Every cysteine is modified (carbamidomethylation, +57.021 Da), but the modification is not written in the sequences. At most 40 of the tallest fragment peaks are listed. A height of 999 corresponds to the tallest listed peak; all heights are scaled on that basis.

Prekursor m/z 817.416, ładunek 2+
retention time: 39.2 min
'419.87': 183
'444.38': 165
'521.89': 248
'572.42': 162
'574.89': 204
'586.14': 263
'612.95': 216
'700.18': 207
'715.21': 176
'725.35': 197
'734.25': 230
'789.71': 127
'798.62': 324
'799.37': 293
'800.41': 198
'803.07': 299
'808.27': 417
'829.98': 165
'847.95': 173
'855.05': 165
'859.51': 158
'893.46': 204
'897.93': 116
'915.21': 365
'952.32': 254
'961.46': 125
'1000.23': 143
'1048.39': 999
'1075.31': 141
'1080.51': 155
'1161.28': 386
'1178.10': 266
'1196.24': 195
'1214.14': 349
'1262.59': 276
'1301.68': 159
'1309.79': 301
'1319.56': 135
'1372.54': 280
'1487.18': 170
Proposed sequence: ADQGTISIEDAILCK 0.99
Modifications: only the fixed ones; Calculated mass: 1632.8029 Da; Matched intensity: 39%; Bond coverage: 7 of 14; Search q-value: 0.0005; Measured neutral mass: 1632.817 Da; Residues whose order the peaks leave open: A1-Q3, I8-E9, D10-I12, L13-K15
Assigned peaks: y3 419.87; y8 961.46; y9 1048.39; y10 1161.28; y11 1262.59; y12 1319.56; b9 915.21; b12 1214.14; b12-H2O 1196.24; b6 or y5-H2O 586.14; parent-H2O 2+ 808.27

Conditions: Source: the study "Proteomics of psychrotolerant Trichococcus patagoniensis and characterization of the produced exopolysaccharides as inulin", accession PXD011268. This one is from Trichococcus patagoniensis. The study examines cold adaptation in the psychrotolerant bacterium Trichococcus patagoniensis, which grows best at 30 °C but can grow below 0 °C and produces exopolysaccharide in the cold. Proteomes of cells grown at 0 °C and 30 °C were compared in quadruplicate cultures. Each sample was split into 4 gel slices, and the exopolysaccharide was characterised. Conditions of this sample: strain: DSM 18806T; material: cells; treatment: growth at 30 °C; extract: French press lysate, in-gel tryptic digest; fraction: gel slice c. The sample was digested using trypsin. Acquisition: CID on LTQ Orbitrap. Low-resolution MS/MS; allow 0.5 m/z on fragment masses.